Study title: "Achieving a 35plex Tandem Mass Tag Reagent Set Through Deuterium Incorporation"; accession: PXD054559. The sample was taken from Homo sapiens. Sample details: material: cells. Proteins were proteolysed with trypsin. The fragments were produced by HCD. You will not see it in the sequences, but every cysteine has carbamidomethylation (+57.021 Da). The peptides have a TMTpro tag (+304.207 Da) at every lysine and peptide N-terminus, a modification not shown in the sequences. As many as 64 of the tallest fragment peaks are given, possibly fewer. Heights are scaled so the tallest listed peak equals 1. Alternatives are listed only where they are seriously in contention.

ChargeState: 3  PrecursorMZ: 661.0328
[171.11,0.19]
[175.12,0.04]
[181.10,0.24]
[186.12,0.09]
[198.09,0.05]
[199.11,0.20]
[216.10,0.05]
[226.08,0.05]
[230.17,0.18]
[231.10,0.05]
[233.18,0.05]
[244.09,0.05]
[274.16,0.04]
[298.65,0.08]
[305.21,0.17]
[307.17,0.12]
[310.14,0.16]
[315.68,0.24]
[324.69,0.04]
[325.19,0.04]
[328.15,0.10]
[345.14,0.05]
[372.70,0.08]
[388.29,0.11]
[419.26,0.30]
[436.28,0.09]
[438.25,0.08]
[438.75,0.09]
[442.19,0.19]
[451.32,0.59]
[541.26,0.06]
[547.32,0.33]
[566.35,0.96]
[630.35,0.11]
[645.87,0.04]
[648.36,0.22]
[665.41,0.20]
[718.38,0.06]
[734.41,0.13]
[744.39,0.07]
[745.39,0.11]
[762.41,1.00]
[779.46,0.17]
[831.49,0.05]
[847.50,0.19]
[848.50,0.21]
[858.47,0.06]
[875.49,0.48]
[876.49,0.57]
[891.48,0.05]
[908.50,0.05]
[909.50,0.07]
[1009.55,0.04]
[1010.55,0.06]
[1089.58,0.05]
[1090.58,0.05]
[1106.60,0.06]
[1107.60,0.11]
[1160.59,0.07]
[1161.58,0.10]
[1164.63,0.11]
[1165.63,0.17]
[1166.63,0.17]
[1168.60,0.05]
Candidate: NQTNLPTENVDK
Confidence in the match: confident
Chemical formula: C72[13C]14H143N19[15N]4O29
Error: -0.4 ppm
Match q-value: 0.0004
Fragment assignments: {"171.11": "int(PT-CO)", "181.10": "int(PT-H2O)", "198.09": "int(TN-H2O)", "199.11": "int(PT)", "216.10": "int(TN)", "226.08": "int(EN-H2O)", "231.10": "int(TE)", "244.09": "int(EN)", "305.21": "cleaved tag", "310.14": "int(PTE-H2O)", "325.19": "int(NLP)", "328.15": "int(PTE)", "345.14": "int(TEN)", "419.26": "b(1)", "442.19": "int(PTEN)", "451.32": "y(1)", "541.26": "int(PTENV)", "547.32": "b(2)", "566.35": "y(2)", "630.35": "b(3)-H2O", "648.36": "b(3)", "665.41": "y(3)", "734.41": "a(4)", "744.39": "b(4)-H2O", "762.41": "b(4)", "779.46": "y(4)", "847.50": "a(5)", "858.47": "b(5)-NH3", "875.49": "b(5)", "908.50": "y(5)", "1009.55": "y(6)", "1089.58": "y(7)-NH3", "1090.58": "y(7)-NH3 M+1", "1106.60": "y(7)"}